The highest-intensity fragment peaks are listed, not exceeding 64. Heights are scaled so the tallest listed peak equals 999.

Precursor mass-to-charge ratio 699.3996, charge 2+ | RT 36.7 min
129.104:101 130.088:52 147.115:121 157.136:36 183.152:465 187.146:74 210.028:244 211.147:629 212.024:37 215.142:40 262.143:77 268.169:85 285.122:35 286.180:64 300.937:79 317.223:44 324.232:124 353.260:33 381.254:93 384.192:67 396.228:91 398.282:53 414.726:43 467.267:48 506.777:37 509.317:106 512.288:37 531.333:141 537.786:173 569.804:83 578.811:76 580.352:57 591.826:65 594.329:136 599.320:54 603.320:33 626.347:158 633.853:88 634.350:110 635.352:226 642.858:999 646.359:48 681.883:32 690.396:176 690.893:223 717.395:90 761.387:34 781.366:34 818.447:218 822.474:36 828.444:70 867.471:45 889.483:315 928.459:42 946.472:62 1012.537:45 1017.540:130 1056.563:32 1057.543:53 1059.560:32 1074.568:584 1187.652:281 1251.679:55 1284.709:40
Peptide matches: {"LPIGQATADRIDK": 0.99}
Chemical formula: C60H104N18O20; Calculated monoisotopic mass: 1396.7674 Da; Error: +12.3 ppm; Matched intensity: 78%; Bonds covered: 12 of 12; Observed mass: 1396.785 Da; Residues whose order the peaks leave open: none
Annotation: 147.115 y(1) | 262.143 y(2) | 531.333 y(4) | 646.359 y(5) | 717.395 y(6) | 818.447 y(7) | 889.483 y(8) | 1017.540 y(9) | 1074.568 y(10) | 537.786 y(10)^2 | 1187.652 y(11) | 594.329 y(11)^2 | 1284.709 y(12) | 642.858 y(12)^2 | 211.147 b(2) | 324.232 b(3) | 381.254 b(4) | 509.317 b(5) | 580.352 b(6) | 867.471 b(9) | 512.288 b(10)^2 | 1251.679 b(12) | 626.347 b(12)^2 | 129.104 y(1)-H2O | 130.088 y(1)-NH3 | 1056.563 y(10)-H2O | 1057.543 y(10)-NH3 | 633.853 y(12)-H2O^2 | 634.350 y(12)-NH3^2 | 183.152 a(2) | 353.260 a(4) | 690.396 precursor-H2O^2 | 690.893 precursor-NH3^2 | 268.169 int PIG | 396.228 int PIGQ | 467.267 int PIGQA

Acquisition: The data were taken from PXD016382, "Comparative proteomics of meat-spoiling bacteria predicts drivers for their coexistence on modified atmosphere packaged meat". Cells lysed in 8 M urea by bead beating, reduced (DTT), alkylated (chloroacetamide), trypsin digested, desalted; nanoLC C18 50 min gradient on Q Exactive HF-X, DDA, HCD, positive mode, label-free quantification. Recorded for this sample: material: bacterial cells; medium: meat simulation medium; time: exponential growth phase. The sample was digested using trypsin. Instrument: Q Exactive HF-X, HCD.